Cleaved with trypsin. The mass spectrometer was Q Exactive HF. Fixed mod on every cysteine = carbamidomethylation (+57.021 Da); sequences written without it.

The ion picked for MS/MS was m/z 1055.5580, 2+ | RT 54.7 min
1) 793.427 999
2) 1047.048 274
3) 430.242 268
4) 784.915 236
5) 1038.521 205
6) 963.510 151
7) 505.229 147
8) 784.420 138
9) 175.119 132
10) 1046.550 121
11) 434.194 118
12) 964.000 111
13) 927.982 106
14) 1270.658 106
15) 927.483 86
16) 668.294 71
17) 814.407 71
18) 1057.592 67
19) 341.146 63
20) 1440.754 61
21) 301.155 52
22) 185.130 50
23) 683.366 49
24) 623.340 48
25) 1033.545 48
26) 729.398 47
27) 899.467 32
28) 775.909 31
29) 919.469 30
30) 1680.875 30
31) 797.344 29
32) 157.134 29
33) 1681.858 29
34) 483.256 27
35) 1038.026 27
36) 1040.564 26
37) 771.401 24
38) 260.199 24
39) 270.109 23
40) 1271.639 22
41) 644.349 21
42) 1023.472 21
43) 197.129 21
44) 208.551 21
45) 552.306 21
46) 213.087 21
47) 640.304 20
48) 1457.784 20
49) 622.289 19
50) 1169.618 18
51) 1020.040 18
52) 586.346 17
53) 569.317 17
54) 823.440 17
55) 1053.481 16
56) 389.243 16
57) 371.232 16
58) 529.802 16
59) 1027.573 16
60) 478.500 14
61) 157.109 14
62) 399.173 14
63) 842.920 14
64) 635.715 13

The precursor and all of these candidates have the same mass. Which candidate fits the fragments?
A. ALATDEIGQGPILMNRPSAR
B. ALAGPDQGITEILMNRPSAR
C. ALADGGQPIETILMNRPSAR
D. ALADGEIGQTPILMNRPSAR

ALAGPDQGITEILMNRPSAR, option B. Matching the b and y ions to the spectrum gives 10 for A, 15 for B, 11 for C and 10 for D.

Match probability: 0.99
Annotated peaks: 175.119 = y1 | 430.242 = y4 | 586.346 = y5 | 1057.592 = y9 | 644.349 = y11^2 | 1457.784 = y13 | 729.398 = y13^2 | 793.427 = y14^2 | 899.467 = y16^2 | 927.982 = y17^2 | 963.510 = y18^2 | 1020.040 = y19^2 | 185.130 = b2 | 823.440 = b9 | 1680.875 = b16 | 157.109 = y1-H2O | 569.317 = y5-NH3 | 683.366 = y6-NH3 | 814.407 = y7-NH3 | 927.483 = y8-NH3 | 1040.564 = y9-NH3 | 1169.618 = y10-NH3 | 1270.658 = y11-NH3 | 1440.754 = y13-NH3 | 784.420 = y14-H2O^2 | 784.915 = y14-NH3^2 | 919.469 = y17-NH3^2 | 157.134 = a2 | 1046.550 = prec-H2O^2 | 1047.048 = prec-NH3^2 | 213.087 = int. PD | 270.109 = int. GPD | 341.146 = int. PDQ